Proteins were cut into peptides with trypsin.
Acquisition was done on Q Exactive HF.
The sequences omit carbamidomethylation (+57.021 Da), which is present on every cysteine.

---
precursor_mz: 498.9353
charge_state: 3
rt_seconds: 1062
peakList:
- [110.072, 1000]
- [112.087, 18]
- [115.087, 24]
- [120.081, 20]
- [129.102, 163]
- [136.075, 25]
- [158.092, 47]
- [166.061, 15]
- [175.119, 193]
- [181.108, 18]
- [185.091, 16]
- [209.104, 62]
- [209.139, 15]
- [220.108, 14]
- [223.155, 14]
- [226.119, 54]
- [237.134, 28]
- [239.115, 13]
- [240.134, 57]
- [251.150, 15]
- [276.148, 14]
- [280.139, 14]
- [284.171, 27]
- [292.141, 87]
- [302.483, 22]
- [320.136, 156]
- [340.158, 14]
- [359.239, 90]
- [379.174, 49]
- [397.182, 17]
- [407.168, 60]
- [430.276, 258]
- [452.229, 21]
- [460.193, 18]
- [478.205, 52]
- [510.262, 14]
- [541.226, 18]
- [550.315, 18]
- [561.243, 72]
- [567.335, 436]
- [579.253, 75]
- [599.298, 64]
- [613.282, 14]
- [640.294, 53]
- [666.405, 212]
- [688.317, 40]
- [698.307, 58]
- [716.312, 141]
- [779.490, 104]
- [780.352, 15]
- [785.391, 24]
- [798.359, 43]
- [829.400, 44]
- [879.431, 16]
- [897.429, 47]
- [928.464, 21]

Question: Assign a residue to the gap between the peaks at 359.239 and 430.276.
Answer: Gap of 71.037 observed, consistent with residue mass 71.037 for alanine (A).

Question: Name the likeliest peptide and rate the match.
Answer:
1) [-17.0265]-QAHSATHLVHAALR (probable)
2) [-17.0265]-QAHSATHLVHAAIR (outside chance)

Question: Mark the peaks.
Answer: imm. H = 110.072; y5+ = 567.335; y4+ = 430.276; y6+ = 666.405; y1+ = 175.119; b3+ = 320.136; b7+ = 716.312; y7+ = 779.490; y3+ = 359.239; a3+ = 292.141; b6+ = 579.253; b6-H2O+ = 561.243; int AH = 209.104; b4+ = 407.168; b7-H2O+ = 698.307; b5+ = 478.205; a4+ = 379.174; y1-NH3+ = 158.092; b8+ = 829.400; a7+ = 688.317; int VH = 237.134; y5++ = 284.171; b9+ = 928.464; imm. R-NH3 = 112.087; y5-NH3+ = 550.315; b5-H2O+ = 460.193; int AH-CO = 181.108; int HSAT = 397.182; int VH-CO = 209.139; int HL = 251.150; int HAA = 280.139; int HL-CO = 223.155; int TH = 239.115

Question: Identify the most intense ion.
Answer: The peak at m/z 110.072 is the ion imm. H, which here means the immonium ion of histidine.

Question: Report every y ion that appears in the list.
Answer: y1, y3, y4, y5, y6 and y7.

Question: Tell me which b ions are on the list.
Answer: b3, b4, b5, b6, b7, b8 and b9.

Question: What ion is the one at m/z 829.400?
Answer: m/z 829.400 is identified as b8+, representing the first 8 residues (QAHSATHL), charge 1+.